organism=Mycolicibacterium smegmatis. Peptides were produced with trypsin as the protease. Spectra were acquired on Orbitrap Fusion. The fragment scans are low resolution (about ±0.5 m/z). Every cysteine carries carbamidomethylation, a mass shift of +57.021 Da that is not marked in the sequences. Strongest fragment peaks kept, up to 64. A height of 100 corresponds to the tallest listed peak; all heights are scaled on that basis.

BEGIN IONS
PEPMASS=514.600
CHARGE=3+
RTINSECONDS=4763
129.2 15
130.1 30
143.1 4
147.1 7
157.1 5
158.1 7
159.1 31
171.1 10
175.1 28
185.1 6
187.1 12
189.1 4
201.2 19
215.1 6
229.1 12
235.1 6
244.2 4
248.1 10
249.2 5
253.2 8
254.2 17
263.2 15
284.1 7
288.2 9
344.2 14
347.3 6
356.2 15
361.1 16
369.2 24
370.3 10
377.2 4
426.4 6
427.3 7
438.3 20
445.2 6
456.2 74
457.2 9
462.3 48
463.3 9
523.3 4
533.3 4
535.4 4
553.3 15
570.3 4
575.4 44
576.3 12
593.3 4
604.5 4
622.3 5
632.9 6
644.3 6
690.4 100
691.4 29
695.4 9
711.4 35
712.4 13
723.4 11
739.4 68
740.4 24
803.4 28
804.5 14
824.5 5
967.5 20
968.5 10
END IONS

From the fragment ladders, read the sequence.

The precursor m/z of 514.600 at charge 3+ translates to a neutral mass of 1540.778 Da.

The y-ion series, read from the C-terminus, with a start of 19.018 (water plus a proton):
y1 175.1: +156.1 = R
y2 361.1: +186.0 = W
y3 462.3: +101.2 = T
y4 575.4: +113.1 = L/I
y5 690.4: +115.0 = D
y6 803.4: +113.0 = L/I
Gap from the last y ion to MH+: 738.4 = a stretch that the mass alone does not identify

b ions read from the N-terminal end; the starting point is a proton (1.007):
b2 254.2: +253.2 = a mass that would fit P + R
b3 369.2: +115.0 = D
b4 456.2: +87.0 = S
b5 553.3: +97.1 = P
b6 739.4: +186.1 = W
b8 967.5: +228.1 = a mass that would fit D + L/I, or E + V, or M + P, or N + N

From these steps alone: [253.2]DSPWLDLTWR. Any L could be I.

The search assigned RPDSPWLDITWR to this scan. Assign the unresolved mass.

- RP: calculated 253.154, observed 253.2
Its calculated mass is 1540.779 Da, and the precursor gives 1540.778.

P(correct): 99%
Fragment assignments:
| m/z | ion |
|---|---|
| 129.2 | a1+ |
| 157.1 | y1-H2O+ |
| 158.1 | y1-NH3+ |
| 159.1 | imm W |
| 175.1 | y1+ |
| 185.1 | b3++ |
| 254.2 | b2+ |
| 288.2 | y4++ |
| 344.2 | y2-NH3+ |
| 361.1 | y2+ |
| 369.2 | b3+ |
| 438.3 | b4-H2O+ |
| 445.2 | y3-NH3+ |
| 456.2 | b4+ |
| 457.2 | b4+ isotope |
| 462.3 | y3+ |
| 463.3 | y3+ isotope |
| 553.3 | b5+ |
| 575.4 | y4+ |
| 576.3 | y4+ isotope |
| 690.4 | y5+ |
| 691.4 | y5+ isotope |
| 739.4 | b6+ |
| 740.4 | b6+ isotope |
| 803.4 | y6+ |
| 804.5 | y6+ isotope |
| 967.5 | b8+ |
| 968.5 | b8+ isotope |